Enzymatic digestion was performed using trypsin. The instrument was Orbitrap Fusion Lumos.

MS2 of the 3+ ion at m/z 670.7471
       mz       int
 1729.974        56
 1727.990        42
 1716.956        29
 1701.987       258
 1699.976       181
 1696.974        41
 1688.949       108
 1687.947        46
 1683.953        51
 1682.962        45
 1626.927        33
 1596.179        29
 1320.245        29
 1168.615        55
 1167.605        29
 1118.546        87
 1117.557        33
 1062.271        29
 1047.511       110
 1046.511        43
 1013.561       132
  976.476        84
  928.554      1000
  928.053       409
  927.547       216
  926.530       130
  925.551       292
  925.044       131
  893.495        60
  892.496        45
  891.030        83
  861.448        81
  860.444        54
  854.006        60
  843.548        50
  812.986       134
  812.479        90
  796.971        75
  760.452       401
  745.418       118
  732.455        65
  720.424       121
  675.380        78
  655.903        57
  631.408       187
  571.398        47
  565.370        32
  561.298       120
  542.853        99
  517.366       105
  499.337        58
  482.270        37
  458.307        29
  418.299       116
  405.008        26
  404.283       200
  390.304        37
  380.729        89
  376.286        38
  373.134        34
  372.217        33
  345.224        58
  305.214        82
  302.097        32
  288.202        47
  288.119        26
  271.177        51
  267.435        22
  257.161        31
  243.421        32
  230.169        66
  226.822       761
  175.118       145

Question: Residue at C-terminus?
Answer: Arginine, i.e. R.

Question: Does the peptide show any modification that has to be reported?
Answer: Modified: yes (a TMTpro tag on the N-terminus and a TMTpro tag on K3).

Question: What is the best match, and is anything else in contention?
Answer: [TMTpro]-LFK[TMTpro]SPEEIAVLR
Probability correct: 0.99

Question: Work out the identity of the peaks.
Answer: 175.118 (y1); 271.177 (y2-NH3); 288.202 (y2); 305.214 (whole tag); 390.304 (a1); 418.299 (b1); 458.307 (y4); 499.337 (b3++); 542.853 (b4++); 565.370 (b2); 571.398 (y5); 655.903 (b6++); 720.424 (b7++); 796.971 (y11++); 812.479 (b9++); 812.986 (b9++ isotope); 926.530 (y8); 1013.561 (y9)
Likely co-fragmented peptide: [TMTpro]-VLNEMAADDALSEAVR, 3+, precursor 670.02. Ions: 345.224 (y3); 517.366 (b2); 561.298 (y5); 631.408 (b3); 745.418 (y7); 760.452 (b4); 860.444 (y8); 1046.511 (y10)